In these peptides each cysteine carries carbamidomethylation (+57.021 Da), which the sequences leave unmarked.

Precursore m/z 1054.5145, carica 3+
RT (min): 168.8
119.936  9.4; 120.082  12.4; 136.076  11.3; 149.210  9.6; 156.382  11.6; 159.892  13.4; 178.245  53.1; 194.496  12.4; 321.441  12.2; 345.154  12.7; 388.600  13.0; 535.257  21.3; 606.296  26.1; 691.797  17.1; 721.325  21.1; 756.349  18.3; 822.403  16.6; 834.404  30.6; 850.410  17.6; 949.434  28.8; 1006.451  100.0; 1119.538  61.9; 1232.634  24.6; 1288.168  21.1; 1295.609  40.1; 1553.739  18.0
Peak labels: 535.257: y4; 606.296: y5 +A; 721.325: y6 +D; 834.404: y7 +I; 949.434: y8 +D; 1006.451: y9 +G; 1119.538: y10 +L; 1232.634: y11 +L; 1295.609: b13; 756.349: b15-H2O++; 120.082: F immonium
Plausible peptides:
- LADDSAAAESHNISFLSSLLLGDIDACLDK 90%
Modified residues: only the fixed ones
Calculated mass: 3160.5234 Da
Share of listed intensity explained: 61%
Cleavages seen: 9 of 29
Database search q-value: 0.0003
Protein: Probable coatomer subunit beta' (copb-2, Q20168)
Position in protein: 714-743
Taxon: Caenorhabditis elegans
Neutral mass: 3160.522 Da

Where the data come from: Origin (species): Caenorhabditis elegans. The sample: material: whole body; genotype: wild type; treatment: Escherichia coli OP50 (control); time: 12 h post L4 (young adult); medium: peptone-free medium plates. Cleavage enzyme: trypsin. The instrument in this experiment was Orbitrap Fusion Lumos; ions were fragmented by HCD.